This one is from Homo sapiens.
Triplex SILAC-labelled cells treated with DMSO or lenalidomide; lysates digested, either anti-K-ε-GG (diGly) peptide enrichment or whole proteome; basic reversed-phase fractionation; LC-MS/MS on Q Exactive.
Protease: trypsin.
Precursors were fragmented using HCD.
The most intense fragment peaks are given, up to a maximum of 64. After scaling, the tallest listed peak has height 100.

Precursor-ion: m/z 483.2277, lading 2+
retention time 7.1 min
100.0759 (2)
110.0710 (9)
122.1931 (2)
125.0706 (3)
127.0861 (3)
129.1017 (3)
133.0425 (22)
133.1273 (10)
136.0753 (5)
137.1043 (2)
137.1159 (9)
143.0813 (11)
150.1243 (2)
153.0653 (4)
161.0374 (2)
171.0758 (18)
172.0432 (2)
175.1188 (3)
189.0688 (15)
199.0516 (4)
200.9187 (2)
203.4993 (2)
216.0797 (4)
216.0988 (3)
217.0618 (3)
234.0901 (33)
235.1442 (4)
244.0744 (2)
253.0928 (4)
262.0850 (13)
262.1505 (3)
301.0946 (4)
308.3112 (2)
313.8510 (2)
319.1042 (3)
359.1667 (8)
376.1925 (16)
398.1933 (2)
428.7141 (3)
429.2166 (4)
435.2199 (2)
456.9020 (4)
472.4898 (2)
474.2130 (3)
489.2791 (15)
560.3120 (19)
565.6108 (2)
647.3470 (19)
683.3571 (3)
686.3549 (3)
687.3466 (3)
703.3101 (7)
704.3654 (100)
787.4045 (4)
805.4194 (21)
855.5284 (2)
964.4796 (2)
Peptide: C[+57.0215]TGSAINSR
P(correct): 99%
Modifications: carbamidomethylation on C1 | Monoisotopic mass: 964.4396 Da | Precursor error: +1.3 ppm | Matched intensity: 64% | Bonds covered: 8 of 8 | Protein's organism: Homo sapiens | Order not shown by the fragments: none
Marked peaks: y7 (704.3654), a2 (234.0901), a1 (133.0425), y8 (805.4194), y5 (560.3120), y6 (647.3470), y3 (376.1925), y4 (489.2791), b2 (262.0850), y3-NH3 (359.1667), b3-H2O (301.0946), y8-H2O (787.4045), y1 (175.1188), y7-H2O (686.3549), y7-NH3 (687.3466), internal GSA (216.0988), y2 (262.1505), b3 (319.1042), b2-H2O (244.0744)